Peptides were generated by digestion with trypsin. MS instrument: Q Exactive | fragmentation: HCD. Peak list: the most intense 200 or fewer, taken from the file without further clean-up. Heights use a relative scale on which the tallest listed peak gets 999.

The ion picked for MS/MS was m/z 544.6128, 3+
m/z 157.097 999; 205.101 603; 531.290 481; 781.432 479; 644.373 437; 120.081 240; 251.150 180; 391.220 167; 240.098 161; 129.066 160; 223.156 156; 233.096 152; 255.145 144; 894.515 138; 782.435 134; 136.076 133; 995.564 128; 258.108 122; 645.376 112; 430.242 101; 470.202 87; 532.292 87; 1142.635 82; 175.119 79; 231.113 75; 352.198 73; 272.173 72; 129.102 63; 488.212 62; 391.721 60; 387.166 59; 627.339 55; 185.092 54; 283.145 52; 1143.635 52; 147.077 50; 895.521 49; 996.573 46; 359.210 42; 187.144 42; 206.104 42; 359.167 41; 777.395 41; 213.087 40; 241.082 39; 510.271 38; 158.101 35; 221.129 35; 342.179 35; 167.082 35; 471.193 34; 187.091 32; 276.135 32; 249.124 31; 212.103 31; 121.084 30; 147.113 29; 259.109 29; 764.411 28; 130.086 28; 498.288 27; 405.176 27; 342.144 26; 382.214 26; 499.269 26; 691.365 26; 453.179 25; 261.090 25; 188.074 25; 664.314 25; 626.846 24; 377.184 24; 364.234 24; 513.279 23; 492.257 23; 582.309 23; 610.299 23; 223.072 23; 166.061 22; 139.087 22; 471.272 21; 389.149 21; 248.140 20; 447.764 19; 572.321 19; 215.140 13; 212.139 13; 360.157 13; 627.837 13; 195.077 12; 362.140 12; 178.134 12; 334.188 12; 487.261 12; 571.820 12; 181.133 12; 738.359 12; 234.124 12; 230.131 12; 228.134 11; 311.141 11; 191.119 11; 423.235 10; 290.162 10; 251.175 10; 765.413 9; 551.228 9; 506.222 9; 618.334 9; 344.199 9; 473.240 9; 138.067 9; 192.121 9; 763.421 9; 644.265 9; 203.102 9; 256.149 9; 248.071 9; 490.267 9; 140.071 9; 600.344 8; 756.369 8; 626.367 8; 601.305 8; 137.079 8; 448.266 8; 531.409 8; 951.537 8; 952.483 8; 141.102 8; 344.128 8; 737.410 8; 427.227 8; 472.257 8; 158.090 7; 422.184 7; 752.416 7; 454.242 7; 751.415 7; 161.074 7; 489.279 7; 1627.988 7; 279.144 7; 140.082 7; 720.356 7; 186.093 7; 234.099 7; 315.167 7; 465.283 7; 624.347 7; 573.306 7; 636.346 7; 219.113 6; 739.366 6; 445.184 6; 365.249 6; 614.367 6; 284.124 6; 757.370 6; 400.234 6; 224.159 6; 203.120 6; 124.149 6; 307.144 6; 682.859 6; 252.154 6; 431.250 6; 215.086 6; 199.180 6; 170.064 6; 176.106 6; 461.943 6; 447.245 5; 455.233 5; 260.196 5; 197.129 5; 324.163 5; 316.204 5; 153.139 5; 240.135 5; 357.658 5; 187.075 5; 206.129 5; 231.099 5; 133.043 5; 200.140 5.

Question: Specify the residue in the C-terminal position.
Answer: Arginine, i.e. R.

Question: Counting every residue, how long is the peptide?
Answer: 14 residues in total.

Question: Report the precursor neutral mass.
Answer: 1630.817 Da. Working: subtract the proton mass 1.00728 from the m/z, then multiply by 3.

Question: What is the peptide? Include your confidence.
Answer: TMEQFTIHITASPR (99%)

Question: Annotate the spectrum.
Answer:
* 120.081 = immonium F
* 121.084 = immonium F isotope
* 157.097 = internal-SP-CO
* 158.090 = y1-NH3+
* 158.101 = internal-SP-CO isotope
* 167.082 = internal-SP-H2O
* 175.119 = y1+
* 185.092 = internal-SP
* 187.144 = internal-TI-CO
* 197.129 = internal-TI-H2O
* 205.101 = a2+
* 206.104 = a2+ isotope
* 215.086 = b2-H2O+
* 215.140 = internal-TI
* 221.129 = internal-FT-CO
* 223.156 = internal-IH-CO
* 224.159 = internal-IH-CO isotope
* 231.113 = internal-FT-H2O
* 233.096 = b2+
* 234.099 = b2+ isotope
* 240.098 = internal-EQ-H2O
* 248.140 = internal-QF-CO
* 249.124 = internal-FT
* 251.150 = internal-IH
* 252.154 = internal-IH isotope
* 255.145 = y2-NH3+
* 256.149 = y2-NH3+ isotope
* 258.108 = internal-EQ
* 259.109 = internal-EQ isotope
* 261.090 = internal-ME
* 272.173 = y2+
* 276.135 = internal-QF
* 334.188 = internal-TIH-H2O
* 342.179 = y3-NH3+
* 344.128 = b3-H2O+
* 352.198 = internal-TIH
* 362.140 = b3+
* 364.234 = internal-IHI
* 377.184 = internal-QFT
* 382.214 = y7-H2O++
* 387.166 = internal-EQF-H2O
* 389.149 = internal-MEQ
* 391.220 = y7++
* 391.721 = y7++ isotope
* 405.176 = internal-EQF
* 423.235 = internal-HITA
* 430.242 = y4+
* 447.764 = y8++
* 448.266 = y8++ isotope
* 465.283 = internal-TIHI
* 489.279 = y9-H2O++
* 490.267 = internal-QFTI
* 498.288 = y9++
* 499.269 = internal-FTIH
* 506.222 = internal-EQFT
* 513.279 = y5-H2O+
* 531.290 = y5+
* 532.292 = y5+ isotope
* 571.820 = y10++
* 626.367 = y6-H2O+
* 626.846 = y11-H2O++
* 644.373 = y6+
* 645.376 = y6+ isotope
* 691.365 = y12-H2O++
* 720.356 = b13-H2O++
* 763.421 = y7-H2O+
* 764.411 = y7-NH3+
* 765.413 = y7-NH3+ isotope
* 781.432 = y7+
* 782.435 = y7+ isotope
* 894.515 = y8+
* 895.521 = y8+ isotope
* 995.564 = y9+
* 996.573 = y9+ isotope
* 1142.635 = y10+
* 1143.635 = y10+ isotope